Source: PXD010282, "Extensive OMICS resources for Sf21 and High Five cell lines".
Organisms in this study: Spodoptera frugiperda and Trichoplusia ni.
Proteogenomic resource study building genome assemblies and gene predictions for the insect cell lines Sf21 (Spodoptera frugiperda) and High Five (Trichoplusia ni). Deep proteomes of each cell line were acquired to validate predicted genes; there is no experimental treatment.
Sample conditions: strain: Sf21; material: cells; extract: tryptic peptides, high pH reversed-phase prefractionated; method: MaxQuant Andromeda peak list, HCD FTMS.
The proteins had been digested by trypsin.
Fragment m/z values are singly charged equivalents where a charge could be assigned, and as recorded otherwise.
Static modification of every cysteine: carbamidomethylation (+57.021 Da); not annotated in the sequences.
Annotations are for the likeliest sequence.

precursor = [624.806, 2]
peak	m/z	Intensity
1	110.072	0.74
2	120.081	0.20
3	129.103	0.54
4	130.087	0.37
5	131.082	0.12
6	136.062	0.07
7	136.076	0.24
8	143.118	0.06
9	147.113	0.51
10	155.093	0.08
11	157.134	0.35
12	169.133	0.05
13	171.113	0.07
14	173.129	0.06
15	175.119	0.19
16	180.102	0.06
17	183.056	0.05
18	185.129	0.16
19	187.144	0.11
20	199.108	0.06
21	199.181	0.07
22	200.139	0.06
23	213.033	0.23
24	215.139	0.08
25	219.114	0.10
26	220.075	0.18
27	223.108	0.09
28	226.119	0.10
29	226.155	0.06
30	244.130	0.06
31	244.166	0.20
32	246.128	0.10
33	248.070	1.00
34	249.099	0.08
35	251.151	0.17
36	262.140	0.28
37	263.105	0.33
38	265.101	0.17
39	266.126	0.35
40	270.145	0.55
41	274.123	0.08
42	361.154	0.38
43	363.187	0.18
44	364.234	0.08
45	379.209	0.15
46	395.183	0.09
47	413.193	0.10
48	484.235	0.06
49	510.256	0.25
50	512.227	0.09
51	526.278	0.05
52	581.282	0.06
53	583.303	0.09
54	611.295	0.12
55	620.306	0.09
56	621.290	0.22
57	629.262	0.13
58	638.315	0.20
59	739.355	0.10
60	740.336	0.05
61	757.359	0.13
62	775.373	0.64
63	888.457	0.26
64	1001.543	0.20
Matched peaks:
| m/z | ion |
|---|---|
| 147.113 | y1 +K |
| 262.140 | y2 +D |
| 363.187 | y3 +T |
| 510.256 | y4 +F |
| 638.315 | y5 +Q |
| 775.373 | y6 +H |
| 888.457 | y7 +L |
| 1001.543 | y8 +L |
| 248.070 | b2 +SC |
| 361.154 | b3 +L |
| 611.295 | b5 +LH |
| 739.355 | b6 +Q |
| 129.103 | y1-H2O |
| 130.087 | y1-NH3 |
| 244.130 | y2-H2O |
| 620.306 | y5-H2O |
| 621.290 | y5-NH3 |
| 757.359 | y6-H2O |
| 220.075 | a2 |
| 583.303 | a5 |
| 246.128 | int CL-CO |
| 251.151 | int LH |
| 266.126 | int HQ |
| 274.123 | int CL |
| 364.234 | int LLH |
| 379.209 | int LHQ |
| 413.193 | int HQF |
| 526.278 | int LHQF |
| 110.072 | H immonium |
| 120.081 | F immonium |
Call: SCLLHQFTDK (confidence 99%)
Molecular formula: C54H85N15O17S; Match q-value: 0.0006; Precursor neutral mass: 1247.597 Da